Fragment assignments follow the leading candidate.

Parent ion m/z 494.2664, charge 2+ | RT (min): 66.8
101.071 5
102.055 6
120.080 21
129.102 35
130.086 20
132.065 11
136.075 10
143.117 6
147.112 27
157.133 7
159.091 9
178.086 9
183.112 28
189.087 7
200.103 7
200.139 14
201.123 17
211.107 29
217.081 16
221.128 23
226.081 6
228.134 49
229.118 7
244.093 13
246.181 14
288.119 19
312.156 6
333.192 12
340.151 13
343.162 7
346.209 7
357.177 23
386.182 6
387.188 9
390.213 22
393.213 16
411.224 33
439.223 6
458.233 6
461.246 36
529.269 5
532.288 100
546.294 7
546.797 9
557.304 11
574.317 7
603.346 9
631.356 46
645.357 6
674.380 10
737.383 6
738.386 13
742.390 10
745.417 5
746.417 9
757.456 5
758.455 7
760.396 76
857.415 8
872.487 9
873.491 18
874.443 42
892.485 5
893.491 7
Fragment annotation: {"y1": 147.112, "y2": 333.192, "y3": 390.213, "y4": 461.246, "y5": 532.288, "y6": 631.356, "y7": 760.396, "y8": 874.443, "b2": 228.134, "b3": 357.177, "y1-H2O": 129.102, "y1-NH3": 130.086, "y7-H2O": 742.390, "y8-NH3": 857.415, "b2-NH3": 211.107, "b3-NH3": 340.151, "b4-NH3": 439.223, "a2": 200.139, "int. AAG": 200.103, "int. EV-CO": 201.123, "int. NE-H2O": 226.081, "int. EV": 229.118, "int. NE": 244.093, "int. NEV": 343.162, "int. AAGW": 386.182, "imm. E": 102.055, "imm. W": 159.091}
What it could be:
- LNEVAAGWK 0.99
Error: -0.3 ppm
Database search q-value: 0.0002
Source protein: Transcription antitermination protein NusB (nusB, A0ABV2FST9)
Observed mass: 986.518 Da
Stretches of unproven order: none

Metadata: Sample conditions: material: cell lysate; treatment: vehicle (DMSO); time: 4 h. Enzyme: trypsin. The instrument was Orbitrap Fusion.